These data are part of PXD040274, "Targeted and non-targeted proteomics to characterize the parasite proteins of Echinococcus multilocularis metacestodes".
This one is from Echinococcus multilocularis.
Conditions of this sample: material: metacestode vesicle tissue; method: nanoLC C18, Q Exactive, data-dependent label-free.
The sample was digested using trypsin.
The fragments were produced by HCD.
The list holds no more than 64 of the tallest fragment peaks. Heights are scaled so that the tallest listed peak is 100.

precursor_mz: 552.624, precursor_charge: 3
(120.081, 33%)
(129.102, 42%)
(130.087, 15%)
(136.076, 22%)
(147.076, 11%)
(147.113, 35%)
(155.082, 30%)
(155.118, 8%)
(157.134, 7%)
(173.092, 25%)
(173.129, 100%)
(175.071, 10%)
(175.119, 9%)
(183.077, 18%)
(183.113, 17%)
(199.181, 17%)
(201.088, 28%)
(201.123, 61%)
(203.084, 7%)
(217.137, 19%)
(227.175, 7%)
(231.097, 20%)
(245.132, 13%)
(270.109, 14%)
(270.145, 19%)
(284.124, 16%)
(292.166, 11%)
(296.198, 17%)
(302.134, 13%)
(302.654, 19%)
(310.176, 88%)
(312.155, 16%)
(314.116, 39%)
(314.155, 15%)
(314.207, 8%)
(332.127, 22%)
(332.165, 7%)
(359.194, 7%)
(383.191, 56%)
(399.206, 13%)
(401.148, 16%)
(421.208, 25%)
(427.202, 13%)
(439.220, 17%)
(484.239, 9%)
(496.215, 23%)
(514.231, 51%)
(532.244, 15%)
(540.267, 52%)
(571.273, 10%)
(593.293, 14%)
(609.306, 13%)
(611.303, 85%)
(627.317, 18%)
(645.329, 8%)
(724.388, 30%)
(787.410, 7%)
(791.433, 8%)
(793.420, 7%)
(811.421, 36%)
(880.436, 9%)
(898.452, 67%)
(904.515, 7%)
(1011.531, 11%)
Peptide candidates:
- EAMLSIISSLATEYK (prob. 99%)
Share of listed intensity explained: 78%; Protein: Sj ts4 protein (EmuJ_000393000, A0A068XWY5); Measured neutral mass: 1654.850 Da; Order taken from the database: E1-A2, L4-S5
Peak assignments: 173.129 -> internal-LS-CO | 310.176 -> y2 | 611.303 -> y5 | 898.452 -> y8 | 201.123 -> internal-LS | 540.267 -> y4 | 514.231 -> b5-H2O | 129.102 -> y1-H2O | 314.116 -> b3-H2O | 811.421 -> y7 | 147.113 -> y1 | 724.388 -> y6 | 201.088 -> b2 | 421.208 -> y3-H2O | 173.092 -> a2 | 136.076 -> Imm-Y | 332.127 -> b3 | 231.097 -> internal-TE | 217.137 -> internal-ML-CO | 183.077 -> b2-H2O | 627.317 -> b6-H2O | 183.113 -> internal-LS-H2O | 199.181 -> internal-II-CO | 296.198 -> internal-LSI-H2O | 439.220 -> y3 | 284.124 -> internal-ATE-H2O | 314.155 -> internal-MLS-H2O | 532.244 -> b5 | 130.087 -> y1-NH3 | 593.293 -> y5-H2O | 302.134 -> internal-ATE | 427.202 -> b4-H2O | 245.132 -> internal-ML | 147.076 -> y2-NH3++ | 1011.531 -> y9 | 292.166 -> y2-H2O | 175.071 -> internal-SS | 880.436 -> y8-H2O | 314.207 -> internal-LSI | 645.329 -> b6 | 332.165 -> internal-MLS | 227.175 -> internal-II | 203.084 -> internal-AM | 359.194 -> internal-SSLA